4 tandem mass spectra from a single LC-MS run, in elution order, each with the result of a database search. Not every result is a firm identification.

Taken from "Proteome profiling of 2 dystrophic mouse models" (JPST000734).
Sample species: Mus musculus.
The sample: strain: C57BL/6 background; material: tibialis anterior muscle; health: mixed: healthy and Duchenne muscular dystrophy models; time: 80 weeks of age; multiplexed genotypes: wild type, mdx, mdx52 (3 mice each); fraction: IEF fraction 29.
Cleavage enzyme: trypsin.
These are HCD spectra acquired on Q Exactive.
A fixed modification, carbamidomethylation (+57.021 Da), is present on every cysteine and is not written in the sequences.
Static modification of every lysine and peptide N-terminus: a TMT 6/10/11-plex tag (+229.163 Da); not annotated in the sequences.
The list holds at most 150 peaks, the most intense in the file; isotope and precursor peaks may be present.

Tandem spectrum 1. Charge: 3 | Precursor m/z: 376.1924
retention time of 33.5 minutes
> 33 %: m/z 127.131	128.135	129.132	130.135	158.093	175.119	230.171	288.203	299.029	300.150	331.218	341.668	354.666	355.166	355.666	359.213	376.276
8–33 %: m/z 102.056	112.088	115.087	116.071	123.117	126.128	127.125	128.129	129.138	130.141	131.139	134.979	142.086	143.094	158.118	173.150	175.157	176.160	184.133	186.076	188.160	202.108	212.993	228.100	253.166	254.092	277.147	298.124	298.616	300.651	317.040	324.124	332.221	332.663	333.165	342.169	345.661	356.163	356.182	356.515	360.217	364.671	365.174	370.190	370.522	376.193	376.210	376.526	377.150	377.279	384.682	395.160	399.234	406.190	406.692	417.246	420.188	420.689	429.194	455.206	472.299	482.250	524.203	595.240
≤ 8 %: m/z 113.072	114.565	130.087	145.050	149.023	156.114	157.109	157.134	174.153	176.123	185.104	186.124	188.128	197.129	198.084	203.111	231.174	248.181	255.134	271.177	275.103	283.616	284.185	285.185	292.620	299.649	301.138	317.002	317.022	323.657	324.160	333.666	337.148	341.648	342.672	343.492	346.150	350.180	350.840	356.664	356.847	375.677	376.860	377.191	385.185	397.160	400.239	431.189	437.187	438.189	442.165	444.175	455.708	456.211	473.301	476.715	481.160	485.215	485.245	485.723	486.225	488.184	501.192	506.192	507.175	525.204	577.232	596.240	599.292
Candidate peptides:
* ELAEELR + a calcium ion in place of two protons (+37.947 Da) (site open) | good
What each peak is:
whole tag	230.171
b1	359.213
y1	175.119
a1	331.218
tag reporter	130.135
y2	288.203
tag reporter	129.132
tag reporter	127.131
tag reporter	128.135
y1-NH3	158.093
tag reporter	129.138
tag reporter	130.141
immonium R-NH3	112.088
y3-H2O	399.234
tag reporter	128.129
tag reporter	126.128
prec-H2O+++	370.190
tag reporter	127.125
tag reporter	131.139
b1 iso1	360.217
y6++	384.682
b2	472.299
prec+++	376.193
y3	417.246
a1 iso1	332.221
immonium E	102.056
prec-H2O+++ iso1	370.522
y6++ iso1	385.185
y3-H2O iso1	400.239
b2 iso1	473.301
y1 iso1	176.123
whole tag iso1	231.174
LAE[Cation:Ca]E internal	481.160
y2-NH3	271.177
y4++	292.620
y1-H2O	157.109
y4-H2O++	283.616

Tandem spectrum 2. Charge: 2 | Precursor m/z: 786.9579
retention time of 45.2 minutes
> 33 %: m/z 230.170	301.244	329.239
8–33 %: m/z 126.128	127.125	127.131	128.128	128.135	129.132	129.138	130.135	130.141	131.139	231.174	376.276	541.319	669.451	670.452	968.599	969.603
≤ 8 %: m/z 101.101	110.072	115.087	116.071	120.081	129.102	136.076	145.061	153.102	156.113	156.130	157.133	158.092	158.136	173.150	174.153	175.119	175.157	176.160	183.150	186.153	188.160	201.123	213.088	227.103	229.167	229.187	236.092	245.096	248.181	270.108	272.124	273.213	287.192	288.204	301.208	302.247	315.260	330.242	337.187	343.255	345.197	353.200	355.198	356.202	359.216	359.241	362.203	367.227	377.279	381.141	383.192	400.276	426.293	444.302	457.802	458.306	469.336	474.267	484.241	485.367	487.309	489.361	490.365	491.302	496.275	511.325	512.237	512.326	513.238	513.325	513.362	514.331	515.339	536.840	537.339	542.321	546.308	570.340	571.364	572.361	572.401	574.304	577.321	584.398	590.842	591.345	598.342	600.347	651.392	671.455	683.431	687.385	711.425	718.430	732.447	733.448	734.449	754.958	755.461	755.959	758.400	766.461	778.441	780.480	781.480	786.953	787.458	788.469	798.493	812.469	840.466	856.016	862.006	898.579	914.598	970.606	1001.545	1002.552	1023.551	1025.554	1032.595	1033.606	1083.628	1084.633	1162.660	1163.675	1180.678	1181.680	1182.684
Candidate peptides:
* VPN[Deamidated]GIEPM[Oxidation]LK | good
* VPN[Deamidated]GIEP[Oxidation]MLK | speculative
What each peak is for the leading candidate:
whole tag	230.170
b1	329.239
a1	301.244
y4-CH4SO	669.451
b3	541.319
tag reporter	130.135
tag reporter	130.141
tag reporter	128.135
tag reporter	127.131
tag reporter	129.138
tag reporter	127.125
tag reporter	126.128
tag reporter	129.132
y1	376.276
tag reporter	128.128
y7-CH4SO	968.599
tag reporter	131.139
y4-CH4SO iso1	670.452
y7-CH4SO iso1	969.603
whole tag iso1	231.174
y2	489.361
b3 iso1	542.321
a1 iso1	302.247
y9-CH4SO	1180.678
prec-CH4SO++	754.958
b1 iso1	330.242
PN[Deamidated]GIE internal	512.237
y4	733.448
y9-CH4SO iso1	1181.680
prec-CH4SO++ iso1	755.461
y1 iso1	377.279
y5-CH4SO	798.493
PN[Deamidated]G internal	270.108
prec-CH4SO++ iso2	755.959
y8-CH4SO	1083.628
PN[Deamidated]GI internal	383.192
y7-CH4SO iso2	970.606
y4 iso1	734.449
y4-CH4SO iso2	671.455
y3-CH4SO	572.401
PN[Deamidated]GIE internal iso1	513.238
y9-CH4SO iso2	1182.684
y2 iso1	490.365
a5	683.431
b6	840.466
y8-CH4SO iso1	1084.633
a3	513.325
prec-NH3++	778.441
y7	1032.595
prec++	786.953
a6	812.469
b4	598.342
b2	426.293
y7 iso1	1033.606
prec++ iso1	787.458
b5	711.425

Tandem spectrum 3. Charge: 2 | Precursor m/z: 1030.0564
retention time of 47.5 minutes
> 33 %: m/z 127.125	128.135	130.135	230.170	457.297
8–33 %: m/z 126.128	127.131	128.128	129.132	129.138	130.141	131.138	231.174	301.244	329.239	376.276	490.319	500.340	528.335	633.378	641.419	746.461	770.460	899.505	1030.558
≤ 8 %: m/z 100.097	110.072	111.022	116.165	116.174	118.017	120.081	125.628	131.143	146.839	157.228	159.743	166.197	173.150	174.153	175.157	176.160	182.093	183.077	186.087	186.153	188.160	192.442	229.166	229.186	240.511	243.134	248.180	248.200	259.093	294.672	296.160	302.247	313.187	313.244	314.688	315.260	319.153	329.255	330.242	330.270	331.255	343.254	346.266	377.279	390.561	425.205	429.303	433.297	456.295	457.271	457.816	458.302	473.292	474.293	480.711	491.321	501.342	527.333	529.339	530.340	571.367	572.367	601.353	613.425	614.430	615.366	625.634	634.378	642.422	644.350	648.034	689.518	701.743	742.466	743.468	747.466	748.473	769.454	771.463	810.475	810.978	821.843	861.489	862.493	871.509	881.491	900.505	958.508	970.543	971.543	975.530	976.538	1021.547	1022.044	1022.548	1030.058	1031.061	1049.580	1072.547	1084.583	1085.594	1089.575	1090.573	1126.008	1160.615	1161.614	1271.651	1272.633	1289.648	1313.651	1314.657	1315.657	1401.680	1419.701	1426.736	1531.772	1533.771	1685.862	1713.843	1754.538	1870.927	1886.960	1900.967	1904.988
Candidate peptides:
* VQALEEANNDLE[Methyl]NK | good
What each peak is:
whole tag	230.170
tag reporter	130.135
b2	457.297
tag reporter	128.135
tag reporter	127.125
tag reporter	128.128
tag reporter	126.128
b3	528.335
b1	329.239
tag reporter	127.131
a1	301.244
y1	376.276
y2	490.319
y4	746.461
b4	641.419
a3	500.340
b5	770.460
tag reporter	129.132
tag reporter	129.138
tag reporter	130.141
y3	633.378
tag reporter	131.138
b6	899.505
prec++ iso1	1030.558
whole tag iso1	231.174
prec++	1030.058
y4 iso1	747.466
b2 iso1	458.302
b6 iso1	900.505
a2	429.303
b5 iso1	771.463
b3 iso1	529.339
b4 iso1	642.422
b7	970.543
y6	975.530
a4	613.425
b10	1313.651
y8	1160.615
y7	1089.575
prec++ iso2	1031.061
y2-NH3	473.292
prec-NH3++	1021.547
prec-NH3++ iso1	1022.044
y3 iso1	634.378
b10 iso1	1314.657
b1 iso1	330.242
y5	861.489
y1 iso1	377.279
y2 iso1	491.321
a5	742.466
y8 iso1	1161.614
b7 iso1	971.543
y7 iso1	1090.573
LE internal	243.134
y6 iso1	976.538
b8	1084.583
y3-H2O	615.366
a1 iso1	302.247
a3 iso1	501.342
y5 iso1	862.493
a5 iso1	743.468
b11	1426.736
prec-NH3++ iso2	1022.548
EE internal	259.093
a4 iso1	614.430
y10-NH3	1401.680
b8 iso1	1085.594
y13-NH3	1713.843
y9-H2O	1271.651
y7-NH3	1072.547
y6-NH3	958.508
tag reporter	131.143
y11	1531.772
y9	1289.648
b10 iso2	1315.657
b3 iso2	530.340
y4 iso2	748.473
y9-NH3	1272.633
QAL internal	313.187
a6	871.509
b6-H2O	881.491
y2-NH3 iso1	474.293
AN internal	186.087

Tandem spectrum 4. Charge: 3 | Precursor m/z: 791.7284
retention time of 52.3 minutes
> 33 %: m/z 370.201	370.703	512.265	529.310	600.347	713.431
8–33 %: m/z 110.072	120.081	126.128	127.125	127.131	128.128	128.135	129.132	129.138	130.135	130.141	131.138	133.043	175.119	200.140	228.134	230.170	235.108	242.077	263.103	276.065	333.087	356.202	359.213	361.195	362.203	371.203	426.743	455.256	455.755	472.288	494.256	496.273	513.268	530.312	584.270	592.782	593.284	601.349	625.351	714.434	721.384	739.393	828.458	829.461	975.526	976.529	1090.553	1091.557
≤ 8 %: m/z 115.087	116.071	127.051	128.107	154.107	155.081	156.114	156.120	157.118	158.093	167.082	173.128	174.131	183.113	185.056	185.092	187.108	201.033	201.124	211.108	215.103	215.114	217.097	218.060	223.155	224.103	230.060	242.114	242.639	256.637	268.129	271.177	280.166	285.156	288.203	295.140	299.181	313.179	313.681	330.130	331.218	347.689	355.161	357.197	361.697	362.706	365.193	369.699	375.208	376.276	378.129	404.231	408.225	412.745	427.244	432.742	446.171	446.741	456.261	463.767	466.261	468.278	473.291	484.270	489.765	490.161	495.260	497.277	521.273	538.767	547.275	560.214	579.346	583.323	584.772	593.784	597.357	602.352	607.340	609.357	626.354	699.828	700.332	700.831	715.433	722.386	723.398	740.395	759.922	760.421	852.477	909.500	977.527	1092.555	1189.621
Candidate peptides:
* EH[Oxidation]INLGCDVDFDIAGPSIR | fair
What each peak is:
b4++	370.201
y6	600.347
b2	512.265
y5	529.310
y7	713.431
b4++ iso1	370.703
y1	175.119
immonium H	110.072
b6++	455.256
y6 iso1	601.349
b8++	592.782
y7 iso1	714.434
y8	828.458
y9	975.526
immonium F	120.081
b8++ iso1	593.284
b5++	426.743
y5 iso1	530.312
CD internal	276.065
y4-NH3++	228.134
y4	472.288
DF-CO internal	235.108
b1	359.213
y10	1090.553
tag reporter	130.141
tag reporter	130.135
y10 iso1	1091.557
immonium C(cam)	133.043
b2-H2O	494.256
tag reporter	127.125
tag reporter	129.138
b3	625.351
GCD internal	333.087
tag reporter	128.135
tag reporter	128.128
tag reporter	127.131
tag reporter	126.128
whole tag	230.170
tag reporter	129.132
b2 iso1	513.268
y9 iso1	976.529
b4++ iso2	371.203
b4-H2O++	361.195
b8-NH3++	584.270
b4	739.393
y8 iso1	829.461
DF internal	263.103
tag reporter	131.138
b6++ iso1	455.755
b4-H2O	721.384
b3++	313.179
DV-CO internal	187.108
b2++	256.637
LGCD internal	446.171
DFD internal	378.129
SI internal	201.124
b5++ iso1	427.244
b3-H2O	607.340
a1	331.218
y1-NH3	158.093
y6-NH3	583.323
GC internal	218.060
SI-H2O internal	183.113
b8++ iso2	593.784
DV internal	215.103
b6	909.500
a2	484.270
b8-NH3++ iso1	584.772
NLG internal	285.156
GPS-H2O internal	224.103
SI-CO internal	173.128
b3 iso1	626.354
b6++ iso2	456.261
y2	288.203
b6-NH3++	446.741
y2-NH3	271.177
b4-H2O iso1	722.386
y7 iso2	715.433
a3	597.357
y4 iso1	473.291
b10++	699.828
GPS internal	242.114
CDVD internal	490.161
y10 iso2	1092.555
y9 iso2	977.527
b4 iso1	740.395
GP internal	155.081
b2-H2O iso1	495.260
b10++ iso1	700.332
PS-H2O internal	167.082
b5	852.477
y11	1189.621
PS internal	185.092
DVD internal	330.130
b3++ iso1	313.681
b4-H2O++ iso1	361.697
y6 iso2	602.352
b10++ iso2	700.831